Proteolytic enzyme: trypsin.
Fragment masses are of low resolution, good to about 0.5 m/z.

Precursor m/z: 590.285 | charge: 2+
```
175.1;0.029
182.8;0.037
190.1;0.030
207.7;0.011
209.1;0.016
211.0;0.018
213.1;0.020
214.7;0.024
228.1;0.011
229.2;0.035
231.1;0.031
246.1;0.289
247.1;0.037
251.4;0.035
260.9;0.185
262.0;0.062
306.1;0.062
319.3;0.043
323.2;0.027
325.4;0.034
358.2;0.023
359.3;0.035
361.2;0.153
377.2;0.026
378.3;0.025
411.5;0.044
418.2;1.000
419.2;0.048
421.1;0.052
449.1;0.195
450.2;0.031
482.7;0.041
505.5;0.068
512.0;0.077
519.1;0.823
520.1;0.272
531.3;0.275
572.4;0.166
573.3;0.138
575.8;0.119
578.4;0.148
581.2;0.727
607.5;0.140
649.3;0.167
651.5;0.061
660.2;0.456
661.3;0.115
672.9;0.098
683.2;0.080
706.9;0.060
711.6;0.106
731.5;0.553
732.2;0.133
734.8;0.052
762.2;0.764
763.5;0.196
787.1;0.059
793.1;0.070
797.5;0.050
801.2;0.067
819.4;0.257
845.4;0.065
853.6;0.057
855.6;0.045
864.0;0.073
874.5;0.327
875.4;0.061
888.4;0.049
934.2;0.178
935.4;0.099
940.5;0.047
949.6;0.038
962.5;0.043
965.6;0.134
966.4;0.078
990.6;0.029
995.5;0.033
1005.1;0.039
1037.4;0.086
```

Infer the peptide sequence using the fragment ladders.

The uncharged mass of the precursor at m/z 590.285 (2+) is 1178.555 Da.

Starting from water plus a proton (19.018), the y series reads from the C-terminus:
y1 175.1: +156.1 = R
y2 246.1: +71.0 = A
y3 361.2: +115.1 = D
y4 418.2: +57.0 = G
y5 531.3: +113.1 = L/I
y6 660.2: +128.9 = E
y7 731.5: +71.3 = A
y? 874.5: +143.0 = an unresolved gap
y? 1037.4: +162.9 = Y
From the last y ion to the intact peptide (MH+): 142.2 = perhaps A + A

From a start of one proton (1.007), the b ions read from the N-terminal end:
b? 306.1: +305.1 = an unresolved gap
b? 449.1: +143.0 = an unresolved gap
b? 649.3: +200.2 = a gap that may be A + E, or L/I + S, or T + V (this step gives no order)
b? 762.2: +112.9 = L/I
b? 819.4: +57.2 = G
b? 934.2: +114.8 = D
Subtract the last b ion from the whole peptide (MH+, less water): 227.4 = a gap that may be A + R, or K/Q + V, or L/I + N (this step gives no order)

What the steps support is <142.2>Y<143.0>AELGDAR; they leave the rest open. Leu and Ile weigh the same, so both are written L.

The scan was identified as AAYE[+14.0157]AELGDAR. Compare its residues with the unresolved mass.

AA accounts for the 142.2 gap (calc. 142.074).
E[+14.0157] accounts for the 143.0 gap (calc. 143.058).
Whole peptide: calculated 1178.557 Da, measured 1178.555.

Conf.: strong
Peak labels:
- y1, 175.1
- y2-H2O, 228.1
- y2-NH3, 229.2
- y2, 246.1
- b3, 306.1
- y3, 361.2
- y4, 418.2
- y4 M+1, 419.2
- b4, 449.1
- b4 M+1, 450.2
- y9^2, 519.1
- y5, 531.3
- precursor-H2O^2, 581.2
- b6, 649.3
- y6, 660.2
- y6 M+1, 661.3
- y7, 731.5
- b7, 762.2
- b8, 819.4
- y8, 874.5
- y8 M+1, 875.4
- b9, 934.2
- b9 M+1, 935.4
- y9, 1037.4